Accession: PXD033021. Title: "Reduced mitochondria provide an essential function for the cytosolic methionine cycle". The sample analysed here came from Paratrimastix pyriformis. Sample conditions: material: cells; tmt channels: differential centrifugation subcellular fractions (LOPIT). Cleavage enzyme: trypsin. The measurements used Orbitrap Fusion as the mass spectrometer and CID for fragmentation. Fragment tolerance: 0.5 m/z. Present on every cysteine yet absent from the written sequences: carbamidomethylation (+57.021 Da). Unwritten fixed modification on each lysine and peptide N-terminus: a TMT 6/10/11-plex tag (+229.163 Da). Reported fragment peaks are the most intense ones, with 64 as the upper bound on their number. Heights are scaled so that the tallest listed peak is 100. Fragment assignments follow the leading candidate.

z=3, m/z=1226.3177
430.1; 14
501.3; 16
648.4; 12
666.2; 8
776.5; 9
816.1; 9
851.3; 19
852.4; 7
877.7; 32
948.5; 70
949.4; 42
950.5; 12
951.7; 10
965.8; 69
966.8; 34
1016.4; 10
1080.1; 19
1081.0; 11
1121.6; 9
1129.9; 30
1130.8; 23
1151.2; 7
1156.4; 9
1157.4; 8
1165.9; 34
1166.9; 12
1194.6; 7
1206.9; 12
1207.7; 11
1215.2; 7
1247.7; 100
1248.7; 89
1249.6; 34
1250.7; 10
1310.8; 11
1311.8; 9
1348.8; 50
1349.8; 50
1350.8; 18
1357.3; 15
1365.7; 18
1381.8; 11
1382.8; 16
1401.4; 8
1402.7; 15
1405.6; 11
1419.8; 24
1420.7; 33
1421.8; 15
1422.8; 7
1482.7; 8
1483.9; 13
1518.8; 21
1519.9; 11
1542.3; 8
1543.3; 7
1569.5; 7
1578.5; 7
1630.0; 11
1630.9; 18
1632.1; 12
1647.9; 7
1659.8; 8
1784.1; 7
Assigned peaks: 851.3 y7 | 950.5 y8 | 1247.7 y11 | 1348.8 y12 | 1419.8 y13 | 1518.8 y14 | 1365.7 y27++ | 501.3 b3 | 776.5 b5 | 877.7 b6 | 948.5 b7 | 1630.0 b14 | 965.8 b17++ | 1016.4 b18++ | 1080.1 b20++ | 1129.9 b21++ | 1402.7 y13-NH3 | 1156.4 b22-H2O++ | 1206.9 b23-H2O++ | 648.4 b4 or y5-H2O | 852.4 y7 M+1 | 949.4 b7 M+1 | 1248.7 y11 M+1 | 1349.8 y12 M+1 | 1519.9 y14 M+1
Proposed sequence: TVAFQTAPGPFGLISNVTGAVATPAEVGQAAYWR
P(correct): 90%
Modified residues: only the fixed ones
Formula: C166[13C]4H259N42[15N]O48
Matched intensity: 60%
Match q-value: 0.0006
Organism: Paratrimastix pyriformis
Residues whose order the peaks leave open: T1-A3, F4-Q5, P8-I14, S15-V17, G19-A20, P24-E26, G28-R34